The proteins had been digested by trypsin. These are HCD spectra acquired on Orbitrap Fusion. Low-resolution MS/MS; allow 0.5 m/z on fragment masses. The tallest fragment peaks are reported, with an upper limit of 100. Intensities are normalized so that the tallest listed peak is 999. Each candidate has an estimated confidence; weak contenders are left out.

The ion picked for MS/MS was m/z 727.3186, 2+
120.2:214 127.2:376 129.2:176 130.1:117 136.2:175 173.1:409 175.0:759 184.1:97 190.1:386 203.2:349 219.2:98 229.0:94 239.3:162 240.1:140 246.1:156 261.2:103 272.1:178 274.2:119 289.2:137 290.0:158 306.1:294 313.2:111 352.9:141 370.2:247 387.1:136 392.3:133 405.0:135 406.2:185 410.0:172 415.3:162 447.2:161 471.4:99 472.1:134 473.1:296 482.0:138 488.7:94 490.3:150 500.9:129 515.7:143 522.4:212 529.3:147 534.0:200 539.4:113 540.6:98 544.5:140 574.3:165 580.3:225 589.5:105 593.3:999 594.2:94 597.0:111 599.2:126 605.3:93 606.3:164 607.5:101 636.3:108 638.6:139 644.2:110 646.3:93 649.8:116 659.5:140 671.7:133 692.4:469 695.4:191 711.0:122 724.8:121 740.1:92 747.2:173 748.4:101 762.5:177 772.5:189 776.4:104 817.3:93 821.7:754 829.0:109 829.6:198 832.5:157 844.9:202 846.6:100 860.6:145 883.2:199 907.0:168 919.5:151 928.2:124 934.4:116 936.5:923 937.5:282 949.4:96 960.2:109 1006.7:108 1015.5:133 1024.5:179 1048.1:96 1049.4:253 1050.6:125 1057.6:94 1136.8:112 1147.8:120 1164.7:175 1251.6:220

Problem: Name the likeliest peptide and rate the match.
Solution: AMSDLDEVASEMR
Probability correct: 0.99

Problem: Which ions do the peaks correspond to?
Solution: {"306.1": "y_2", "522.4": "y_4", "593.3": "y_5", "692.4": "y_6", "821.7": "y_7", "936.5": "y_8", "1049.4": "y_9", "1164.7": "y_10", "1251.6": "y_11", "203.2": "b_2", "290.0": "b_3", "405.0": "b_4", "762.5": "b_7", "272.1": "b_3-H2O", "387.1": "b_4-H2O", "490.3": "a_5", "175.0": "y_1 or a_2", "594.2": "y_5 isotope", "937.5": "y_8 isotope"}

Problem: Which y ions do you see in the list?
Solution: y2, y4, y5, y6, y7, y8, y9, y10 and y11.

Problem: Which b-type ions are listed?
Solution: b2, b3, b4 and b7.

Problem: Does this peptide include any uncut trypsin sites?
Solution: None present.